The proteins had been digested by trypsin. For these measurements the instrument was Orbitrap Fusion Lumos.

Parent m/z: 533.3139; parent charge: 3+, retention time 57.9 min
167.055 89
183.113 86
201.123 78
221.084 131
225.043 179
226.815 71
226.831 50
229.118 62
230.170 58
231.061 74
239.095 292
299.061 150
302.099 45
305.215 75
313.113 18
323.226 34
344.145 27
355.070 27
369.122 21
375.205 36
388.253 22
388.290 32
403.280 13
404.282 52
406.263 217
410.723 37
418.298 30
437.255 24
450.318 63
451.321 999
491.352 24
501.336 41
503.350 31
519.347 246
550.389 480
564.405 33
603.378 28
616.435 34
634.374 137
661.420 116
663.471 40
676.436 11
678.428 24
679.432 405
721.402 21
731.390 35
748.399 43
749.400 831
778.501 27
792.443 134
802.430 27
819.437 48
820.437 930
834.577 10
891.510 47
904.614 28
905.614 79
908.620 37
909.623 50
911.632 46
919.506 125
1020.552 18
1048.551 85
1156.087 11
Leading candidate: [+304.2071]-TLN[+0.9840]DAVEVK[+304.2071] (confident)
PTMs: a TMTpro tag on the N-terminus, deamidation on N3 and a TMTpro tag on K9; Molecular formula: C58[13C]14H122N12[15N]4O23; Monoisotopic mass: 1596.9220 Da; Mass error: -1.3 ppm; Intensity explained: 72%; Backbone bonds with an ion: 8 of 8; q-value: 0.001; Order taken from the database: none
Marked peaks: 201.123 (internal-LN[+0.9840]-28); 229.118 (internal-LN[+0.9840]); 231.061 (internal-N[+0.9840]D); 302.099 (internal-N[+0.9840]DA); 305.215 (tag ion); 344.145 (internal-LN[+0.9840]D); 406.263 (b1); 451.321 (y1); 491.352 (a2); 501.336 (b2-18); 519.347 (b2); 550.389 (y2); 634.374 (b3); 661.420 (y3-18); 679.432 (y3); 721.402 (a4); 731.390 (b4-18); 749.400 (b4); 778.501 (y4); 792.443 (a5); 802.430 (b5-18); 820.437 (b5); 891.510 (a6); 919.506 (b6); 1020.552 (a7); 1048.551 (b7)